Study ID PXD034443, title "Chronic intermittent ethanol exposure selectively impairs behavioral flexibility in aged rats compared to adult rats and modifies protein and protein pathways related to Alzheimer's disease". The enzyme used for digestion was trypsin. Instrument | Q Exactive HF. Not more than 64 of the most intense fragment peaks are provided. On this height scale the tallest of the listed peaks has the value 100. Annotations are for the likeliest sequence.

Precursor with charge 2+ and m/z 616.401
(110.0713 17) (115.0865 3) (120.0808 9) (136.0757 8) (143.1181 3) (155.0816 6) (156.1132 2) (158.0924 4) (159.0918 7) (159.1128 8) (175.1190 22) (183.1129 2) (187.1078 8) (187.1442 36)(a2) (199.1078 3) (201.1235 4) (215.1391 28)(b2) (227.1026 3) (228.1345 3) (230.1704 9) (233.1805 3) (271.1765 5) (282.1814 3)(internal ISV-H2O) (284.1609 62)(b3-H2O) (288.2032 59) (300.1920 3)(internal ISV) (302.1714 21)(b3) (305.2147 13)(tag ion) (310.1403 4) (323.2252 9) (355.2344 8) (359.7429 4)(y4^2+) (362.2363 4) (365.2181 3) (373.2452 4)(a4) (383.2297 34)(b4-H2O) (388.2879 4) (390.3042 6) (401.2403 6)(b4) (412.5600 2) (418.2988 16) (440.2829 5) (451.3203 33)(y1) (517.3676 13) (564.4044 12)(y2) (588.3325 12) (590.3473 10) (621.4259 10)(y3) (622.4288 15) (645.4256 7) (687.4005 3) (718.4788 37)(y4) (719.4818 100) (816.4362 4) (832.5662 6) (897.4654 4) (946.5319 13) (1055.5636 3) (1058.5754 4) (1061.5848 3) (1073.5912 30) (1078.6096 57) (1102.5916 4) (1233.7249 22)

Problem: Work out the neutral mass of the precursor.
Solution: 1230.787 Da, calculated as (m/z − 1.00728) × 2.

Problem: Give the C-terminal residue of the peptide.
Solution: K, lysine.

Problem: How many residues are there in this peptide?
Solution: 9 residues.

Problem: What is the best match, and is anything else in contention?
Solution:
#1 TISVIPGLK(+304.21)	secure

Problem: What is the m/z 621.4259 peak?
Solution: Ion y3 is the peak at m/z 621.4259: the last 3 residues (GLK), charge 1+.

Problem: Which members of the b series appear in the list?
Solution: b2, b3 and b4.